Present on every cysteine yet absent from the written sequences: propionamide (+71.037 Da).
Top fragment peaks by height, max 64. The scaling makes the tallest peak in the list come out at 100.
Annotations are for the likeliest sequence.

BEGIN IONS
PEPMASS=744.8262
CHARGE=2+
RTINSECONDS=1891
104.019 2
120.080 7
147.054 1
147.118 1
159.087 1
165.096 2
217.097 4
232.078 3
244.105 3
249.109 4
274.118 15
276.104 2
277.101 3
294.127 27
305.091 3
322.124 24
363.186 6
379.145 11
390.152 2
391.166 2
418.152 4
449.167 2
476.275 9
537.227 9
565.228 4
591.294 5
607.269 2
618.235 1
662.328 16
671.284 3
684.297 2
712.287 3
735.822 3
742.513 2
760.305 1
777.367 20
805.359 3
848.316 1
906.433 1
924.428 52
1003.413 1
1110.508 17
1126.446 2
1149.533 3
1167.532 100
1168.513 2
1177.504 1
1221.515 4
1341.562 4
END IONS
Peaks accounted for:
- 120.080: immonium F
- 244.105: internal GW
- 294.127: a2
- 322.124: b2
- 363.186: y3
- 379.145: b3
- 418.152: internal CGW
- 449.167: internal FDAD
- 476.275: y4
- 537.227: a4
- 565.228: b4
- 591.294: y5
- 662.328: y6
- 671.284: y11++
- 684.297: a5
- 712.287: b5
- 735.822: prec-H2O++
- 777.367: y7
- 906.433: y8-H2O
- 924.428: y8
- 1110.508: y9
- 1126.446: b9
- 1149.533: y10-H2O
- 1167.532: y10
- 1341.562: y11
Best match: FCGWFDADLSEK
Probability: 99%
Mods: only the fixed ones
Chemical formula: C68H93N15O21S
Error: -0.9 ppm
Matched intensity: 84%
Bond coverage: 9 of 11
From protein: Phosphoglycerate mutase (pgam2, A0A8P4GI10)
Order not shown by the fragments: S10-K12

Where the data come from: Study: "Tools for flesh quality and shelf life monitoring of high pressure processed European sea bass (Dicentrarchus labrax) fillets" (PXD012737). Organism of origin: Dicentrarchus labrax. Sample details: run type: pooled QC. Digestion of the proteins employed trypsin. The instrument was TripleTOF 5600.